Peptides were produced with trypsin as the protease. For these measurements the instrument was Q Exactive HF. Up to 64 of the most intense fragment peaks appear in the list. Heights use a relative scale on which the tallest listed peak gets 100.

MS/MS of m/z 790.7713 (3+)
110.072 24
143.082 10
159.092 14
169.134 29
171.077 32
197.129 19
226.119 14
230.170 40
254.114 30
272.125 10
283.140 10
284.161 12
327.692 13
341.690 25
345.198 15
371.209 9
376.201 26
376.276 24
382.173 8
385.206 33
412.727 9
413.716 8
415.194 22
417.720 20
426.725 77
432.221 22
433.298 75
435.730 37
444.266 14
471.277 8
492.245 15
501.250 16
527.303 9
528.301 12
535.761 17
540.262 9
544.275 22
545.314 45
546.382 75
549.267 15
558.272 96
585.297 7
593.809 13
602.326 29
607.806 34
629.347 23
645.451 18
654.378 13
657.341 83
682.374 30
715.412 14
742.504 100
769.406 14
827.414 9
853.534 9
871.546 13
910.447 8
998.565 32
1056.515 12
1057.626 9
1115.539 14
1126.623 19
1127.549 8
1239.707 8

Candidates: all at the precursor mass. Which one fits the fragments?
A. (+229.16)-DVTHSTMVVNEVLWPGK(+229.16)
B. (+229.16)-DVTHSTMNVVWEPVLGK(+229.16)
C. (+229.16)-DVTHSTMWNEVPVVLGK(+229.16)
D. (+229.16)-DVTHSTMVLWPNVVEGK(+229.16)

Option B. Match counts for b and y ions: 13 for A, 20 for B, 13 for C and 11 for D.

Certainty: confident
Ions assigned:
imm. H: 110.072
imm. W: 159.092
internal PV-CO: 169.134
internal PV: 197.129
cleaved tag: 230.170
b4++: 341.690
b1: 345.198
b5-H2O++: 376.201
y1: 376.276
b5++: 385.206
b6-H2O++: 426.725
y2: 433.298
b6++: 435.730
b2: 444.266
b7-H2O++: 492.245
b7++: 501.250
b3-H2O: 527.303
b3: 545.314
y3: 546.382
b8-H2O++: 549.267
b8++: 558.272
b9++: 607.806
y4: 645.451
a4: 654.378
b10++: 657.341
b4: 682.374
y5: 742.504
b5: 769.406
y6-H2O: 853.534
y6: 871.546
y7: 1057.626
b8: 1115.539